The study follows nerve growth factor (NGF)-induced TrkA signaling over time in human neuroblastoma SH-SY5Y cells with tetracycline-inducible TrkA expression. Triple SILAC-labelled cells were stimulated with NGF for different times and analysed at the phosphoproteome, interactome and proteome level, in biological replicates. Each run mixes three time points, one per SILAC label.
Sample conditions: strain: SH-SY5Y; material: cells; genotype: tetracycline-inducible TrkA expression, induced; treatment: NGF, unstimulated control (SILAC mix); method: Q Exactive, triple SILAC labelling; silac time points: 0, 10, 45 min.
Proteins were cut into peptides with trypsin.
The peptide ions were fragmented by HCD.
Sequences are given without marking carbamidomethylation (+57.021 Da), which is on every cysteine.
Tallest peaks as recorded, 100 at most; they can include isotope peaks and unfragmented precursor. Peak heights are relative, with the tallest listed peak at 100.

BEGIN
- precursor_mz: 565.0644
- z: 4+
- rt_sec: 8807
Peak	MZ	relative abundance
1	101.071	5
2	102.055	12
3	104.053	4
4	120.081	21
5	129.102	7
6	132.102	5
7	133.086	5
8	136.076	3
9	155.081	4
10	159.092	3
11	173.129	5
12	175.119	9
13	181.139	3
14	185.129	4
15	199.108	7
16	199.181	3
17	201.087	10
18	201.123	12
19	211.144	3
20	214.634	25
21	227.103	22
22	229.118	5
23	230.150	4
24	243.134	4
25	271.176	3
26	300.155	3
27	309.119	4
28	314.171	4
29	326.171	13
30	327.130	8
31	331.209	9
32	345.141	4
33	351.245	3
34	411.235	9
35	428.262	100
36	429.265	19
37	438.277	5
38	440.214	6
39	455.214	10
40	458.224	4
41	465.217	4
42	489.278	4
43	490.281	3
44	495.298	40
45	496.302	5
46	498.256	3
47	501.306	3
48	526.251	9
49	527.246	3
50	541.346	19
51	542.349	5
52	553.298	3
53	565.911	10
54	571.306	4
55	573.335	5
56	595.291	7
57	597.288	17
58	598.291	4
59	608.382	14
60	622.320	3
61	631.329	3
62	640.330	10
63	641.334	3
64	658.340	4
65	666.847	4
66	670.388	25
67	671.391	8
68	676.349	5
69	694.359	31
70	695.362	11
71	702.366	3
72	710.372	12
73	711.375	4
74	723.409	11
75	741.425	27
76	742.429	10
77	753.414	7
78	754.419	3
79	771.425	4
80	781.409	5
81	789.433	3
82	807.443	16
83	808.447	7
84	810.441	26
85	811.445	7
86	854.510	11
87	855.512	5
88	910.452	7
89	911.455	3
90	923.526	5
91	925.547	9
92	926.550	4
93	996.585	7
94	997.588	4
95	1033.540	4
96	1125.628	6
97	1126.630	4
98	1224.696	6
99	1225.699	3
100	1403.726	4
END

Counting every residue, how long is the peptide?
A total of 21 residues.

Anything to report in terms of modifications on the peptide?
No modification to report.

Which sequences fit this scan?
1. TKFSMVLPEVEAALAEIPGVR - confident

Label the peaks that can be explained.
| m/z | ion |
|---|---|
| 102.055 | imm E |
| 104.053 | imm M |
| 120.081 | imm F |
| 155.081 | int PG |
| 175.119 | y1 |
| 185.129 | int AL |
| 199.108 | int PE-CO |
| 201.087 | int EA |
| 201.123 | int EV-CO |
| 211.144 | int LP |
| 214.634 | y4^2+ |
| 227.103 | int PE |
| 229.118 | int EV |
| 230.150 | b2 |
| 243.134 | int EI |
| 271.176 | y5^2+ |
| 300.155 | int VEA |
| 314.171 | int LAE |
| 326.171 | int PEV |
| 331.209 | y3 |
| 411.235 | y4-NH3 |
| 428.262 | y4 |
| 429.265 | y4 isotope |
| 455.214 | int PEVE |
| 465.217 | int FSMV |
| 526.251 | int PEVEA |
| 541.346 | y5 |
| 542.349 | y5 isotope |
| 595.291 | b5 |
| 597.288 | int PEVEAA |
| 598.291 | int PEVEAA isotope |
| 622.320 | b11-H2O^2+ |
| 631.329 | b11^2+ |
| 658.340 | b12-NH3^2+ |
| 666.847 | b12^2+ |
| 670.388 | y6 |
| 671.391 | y6 isotope |
| 676.349 | b6-H2O |
| 694.359 | b6 |
| 695.362 | b6 isotope |
| 702.366 | b13^2+ |
| 723.409 | y7-H2O |
| 741.425 | y7 |
| 742.429 | y7 isotope |
| 789.433 | b7-H2O |
| 807.443 | b7 |
| 808.447 | b7 isotope |
| 854.510 | y8 |
| 855.512 | y8 isotope |
| 925.547 | y9 |
| 926.550 | y9 isotope |
| 996.585 | y10 |
| 997.588 | y10 isotope |
| 1033.540 | b9 |
| 1125.628 | y11 |
| 1126.630 | y11 isotope |
| 1224.696 | y12 |
| 1225.699 | y12 isotope |
| 1403.726 | b13 |

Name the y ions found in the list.
y1, y3, y4, y5, y6, y7, y8, y9, y10, y11 and y12.

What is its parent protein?
Isochorismatase domain-containing protein 1 (ISOC1, Q96CN7), residues 183 to 203.